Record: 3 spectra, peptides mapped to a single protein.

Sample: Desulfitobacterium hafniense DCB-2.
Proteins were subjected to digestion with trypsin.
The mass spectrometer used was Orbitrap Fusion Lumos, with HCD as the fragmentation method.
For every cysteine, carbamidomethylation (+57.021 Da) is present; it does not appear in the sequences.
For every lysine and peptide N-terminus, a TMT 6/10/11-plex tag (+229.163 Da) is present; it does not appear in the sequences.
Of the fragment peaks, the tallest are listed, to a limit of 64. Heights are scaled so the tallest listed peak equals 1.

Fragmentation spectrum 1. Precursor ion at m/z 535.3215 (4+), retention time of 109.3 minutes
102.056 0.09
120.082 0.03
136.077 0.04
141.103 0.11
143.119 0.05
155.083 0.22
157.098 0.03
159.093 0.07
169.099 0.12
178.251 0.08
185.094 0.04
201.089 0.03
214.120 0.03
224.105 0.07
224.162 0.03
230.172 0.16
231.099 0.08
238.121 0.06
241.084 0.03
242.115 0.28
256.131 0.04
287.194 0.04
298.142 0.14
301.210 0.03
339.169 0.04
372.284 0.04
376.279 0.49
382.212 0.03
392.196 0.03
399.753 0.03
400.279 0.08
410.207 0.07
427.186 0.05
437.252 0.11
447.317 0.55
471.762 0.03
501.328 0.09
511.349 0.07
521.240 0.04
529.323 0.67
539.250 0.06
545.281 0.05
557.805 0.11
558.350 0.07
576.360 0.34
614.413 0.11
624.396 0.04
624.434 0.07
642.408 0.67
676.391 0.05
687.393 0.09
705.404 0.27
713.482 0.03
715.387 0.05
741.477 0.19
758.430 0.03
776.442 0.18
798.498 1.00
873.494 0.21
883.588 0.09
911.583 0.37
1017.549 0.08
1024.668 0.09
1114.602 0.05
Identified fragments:
376.279	y1 +K
447.317	y2 +A
224.162	y2++
576.360	y3 +E
705.404	y4 +E
776.442	y5 +A
873.494	y6 +P
437.252	y6++
1017.549	y8 +GS
1114.602	y9 +P
557.805	y9++
287.194	b1 +G
400.279	b2 +L
529.323	b3 +E
642.408	b4 +I
741.477	b5 +V
798.498	b6 +G
911.583	b7 +I
1024.668	b8 +I
558.350	y3-H2O
687.393	y4-H2O
758.430	y5-H2O
471.762	y7-H2O++
624.396	b4-H2O
372.284	a2
501.328	a3
614.413	a4
713.482	a5
883.588	a7
141.103	PA-CO internal
155.083	PG internal
157.098	VG internal
169.099	PA internal
185.094	SP internal
201.089	AE internal
224.105	PGS-H2O internal
238.121	SPA-H2O internal
242.115	PGS internal
256.131	SPA internal
298.142	PAE internal
339.169	PGSP internal
410.207	PGSPA internal
427.186	PAEE internal
539.250	PGSPAE internal
102.056	imm. E
230.172	tag ion
Likeliest peptide: GLEIVGIIPGSPAEEAK
ID confidence: 0.99

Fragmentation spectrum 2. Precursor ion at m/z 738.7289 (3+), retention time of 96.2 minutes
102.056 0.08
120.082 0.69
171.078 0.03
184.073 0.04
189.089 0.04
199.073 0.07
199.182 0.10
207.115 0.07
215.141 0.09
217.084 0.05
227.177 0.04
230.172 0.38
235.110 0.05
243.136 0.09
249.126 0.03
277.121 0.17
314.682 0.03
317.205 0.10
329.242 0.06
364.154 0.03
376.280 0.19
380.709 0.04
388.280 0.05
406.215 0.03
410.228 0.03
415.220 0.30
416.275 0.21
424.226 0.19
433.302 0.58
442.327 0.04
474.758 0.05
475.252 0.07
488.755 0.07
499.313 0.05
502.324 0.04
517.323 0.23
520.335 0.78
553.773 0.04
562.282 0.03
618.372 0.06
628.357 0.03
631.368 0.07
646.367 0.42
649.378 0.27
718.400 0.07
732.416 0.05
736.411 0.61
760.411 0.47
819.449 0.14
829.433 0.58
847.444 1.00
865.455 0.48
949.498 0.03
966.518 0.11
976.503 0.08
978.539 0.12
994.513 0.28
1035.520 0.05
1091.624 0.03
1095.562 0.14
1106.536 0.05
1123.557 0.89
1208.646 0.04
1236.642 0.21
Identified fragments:
376.280	y1 +K
433.302	y2 +G
520.335	y3 +S
649.378	y4 +E
736.411	y5 +S
865.455	y6 +E
978.539	y7 +I
1091.624	y8 +L
949.498	y15++
317.205	b1 +S
416.275	b2 +V
517.323	b3 +T
646.367	b4 +E
760.411	b5 +N
847.444	b6 +S
994.513	b7 +F
1123.557	b8 +E
1236.642	b9 +L
502.324	y3-H2O
631.368	y4-H2O
718.400	y5-H2O
424.226	y6-H2O++
499.313	b3-H2O
628.357	b4-H2O
829.433	b6-H2O
976.503	b7-H2O
1106.536	b8-NH3
388.280	a2
618.372	a4
732.416	a5
819.449	a6
966.518	a7
1095.562	a8
1208.646	a9
189.089	ES-CO internal
199.073	ES-H2O internal
199.182	LI-CO internal
207.115	SF-CO internal
215.141	EL-CO internal
217.084	ES internal
227.177	LI internal
235.110	SF internal
243.136	EL internal
249.126	FE-CO internal
277.121	FE internal
364.154	SFE internal
102.056	imm. E
120.082	imm. F
230.172	tag ion
Likeliest peptide: SVTENSFELIESESGK
ID confidence: 0.99

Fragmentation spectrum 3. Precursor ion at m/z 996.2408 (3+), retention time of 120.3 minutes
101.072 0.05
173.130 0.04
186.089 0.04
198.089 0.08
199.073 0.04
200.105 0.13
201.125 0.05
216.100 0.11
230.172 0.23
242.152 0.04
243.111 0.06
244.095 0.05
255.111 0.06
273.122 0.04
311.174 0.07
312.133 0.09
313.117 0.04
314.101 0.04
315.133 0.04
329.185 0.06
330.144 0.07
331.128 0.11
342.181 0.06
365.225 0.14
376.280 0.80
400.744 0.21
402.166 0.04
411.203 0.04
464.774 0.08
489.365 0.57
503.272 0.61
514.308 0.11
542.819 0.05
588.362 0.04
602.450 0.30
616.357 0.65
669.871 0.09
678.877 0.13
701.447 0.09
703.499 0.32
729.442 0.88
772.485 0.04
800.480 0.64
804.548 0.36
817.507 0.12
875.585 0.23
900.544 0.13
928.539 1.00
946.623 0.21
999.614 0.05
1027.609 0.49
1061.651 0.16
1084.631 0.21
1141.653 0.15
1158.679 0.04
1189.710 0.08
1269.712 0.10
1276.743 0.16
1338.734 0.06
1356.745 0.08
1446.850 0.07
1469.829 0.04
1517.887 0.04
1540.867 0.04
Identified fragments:
376.280	y1 +K
489.365	y2 +I
602.450	y3 +L
703.499	y4 +T
804.548	y5 +T
875.585	y6 +A
946.623	y7 +A
1061.651	y8 +D
1189.710	y9 +Q
1276.743	y10 +S
1446.850	y12 +GL
1517.887	y13 +A
503.272	b3 +TGD
616.357	b4 +I
729.442	b5 +I
800.480	b6 +A
928.539	b7 +Q
1027.609	b8 +V
1084.631	b9 +G
1141.653	b10 +G
1269.712	b11 +Q
1356.745	b12 +S
1469.829	b13 +L
1540.867	b14 +A
1338.734	b12-H2O
588.362	a4
701.447	a5
772.485	a6
900.544	a7
999.614	a8
173.130	SL-CO internal
186.089	GQ internal
198.089	QS-H2O internal
200.105	AQ internal
201.125	SL internal
216.100	QS internal
242.152	LAG internal
243.111	GGQ internal
244.095	QD internal
255.111	GQS-H2O internal
273.122	GQS internal
311.174	QSL-H2O internal
313.117	SQD-H2O internal
315.133	QDA internal
329.185	QSL internal
330.144	GGQS internal
331.128	SQD internal
342.181	QVGG internal
402.166	SQDA internal
101.072	imm. Q
230.172	tag ion
Likeliest peptide: TGDIIAQVGGQSLAGLSQDAATTLIK
ID confidence: 0.99

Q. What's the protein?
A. Carboxyl-terminal protease (Dhaf_4427, B8FVN0).

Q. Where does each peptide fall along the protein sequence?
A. GLEIVGIIPGSPAEEAK (113-129), TGDIIAQVGGQSLAGLSQDAATTLIK (132-157), SVTENSFELIESESGK (481-496).

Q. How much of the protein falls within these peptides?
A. They account for 59 of the protein's 554 residues (11%).